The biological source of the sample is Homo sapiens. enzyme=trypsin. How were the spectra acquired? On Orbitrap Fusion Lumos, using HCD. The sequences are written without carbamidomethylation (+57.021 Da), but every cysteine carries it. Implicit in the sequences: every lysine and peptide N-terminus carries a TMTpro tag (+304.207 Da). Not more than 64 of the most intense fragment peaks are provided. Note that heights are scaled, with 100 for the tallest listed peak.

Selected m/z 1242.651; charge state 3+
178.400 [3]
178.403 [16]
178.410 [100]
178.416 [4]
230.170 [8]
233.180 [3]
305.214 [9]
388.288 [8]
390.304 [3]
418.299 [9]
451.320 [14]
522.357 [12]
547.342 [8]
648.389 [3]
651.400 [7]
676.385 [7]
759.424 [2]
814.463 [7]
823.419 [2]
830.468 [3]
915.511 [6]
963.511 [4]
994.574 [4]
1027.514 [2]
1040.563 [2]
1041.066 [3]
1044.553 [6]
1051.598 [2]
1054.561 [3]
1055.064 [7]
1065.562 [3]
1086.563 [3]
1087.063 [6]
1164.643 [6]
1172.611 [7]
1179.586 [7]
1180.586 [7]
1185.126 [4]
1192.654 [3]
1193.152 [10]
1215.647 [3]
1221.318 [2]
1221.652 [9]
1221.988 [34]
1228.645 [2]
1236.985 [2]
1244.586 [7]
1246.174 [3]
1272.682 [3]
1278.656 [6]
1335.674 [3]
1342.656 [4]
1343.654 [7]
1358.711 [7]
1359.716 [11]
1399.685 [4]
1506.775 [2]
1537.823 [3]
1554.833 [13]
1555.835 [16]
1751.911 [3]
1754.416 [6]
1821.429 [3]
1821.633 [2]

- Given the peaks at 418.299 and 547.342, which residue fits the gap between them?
  Observed difference: 129.043. Matching residue: glutamate (E). Residue mass: 129.043.

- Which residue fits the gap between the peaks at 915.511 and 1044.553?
  The gap amounts to 129.042; the matching residue is glutamate (E) at residue mass 129.043.

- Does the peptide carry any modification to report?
  Yes. Modification entry: oxidation on M4.

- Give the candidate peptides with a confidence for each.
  {"LEEM[Oxidation]GFTDVGPENKPVSVQETYEAK": "very strong"}

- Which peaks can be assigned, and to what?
  451.320,y1
522.357,y2
651.400,y3
814.463,y4
915.511,y5
1044.553,y6
1172.611,y7
1358.711,y9
1554.833,y11
1192.654,y16^2+
418.299,b1
547.342,b2
676.385,b3
823.419,b4
1027.514,b6
1342.656,b9
1399.685,b10
1086.563,b14^2+
759.424,b4-64
963.511,b6-64
1179.586,b8-64
1278.656,b9-64
1335.674,b10-64
390.304,a1
648.389,a3
1221.318,parent-64^3+
1236.985,parent-17^3+
305.214,tag ion
1087.063,b14^2+ 13C
1180.586,b8-64 13C
1221.652,parent-64^3+ 13C
1221.988,parent-64^3+ 13C2
1343.654,b9 13C
1359.716,y9 13C
1555.835,y11 13C

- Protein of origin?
  Septin-10 (SEPTIN10, Q9P0V9), residues 327 to 351.

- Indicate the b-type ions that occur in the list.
  b1, b2, b3, b4, b6, b9, b10 and b14.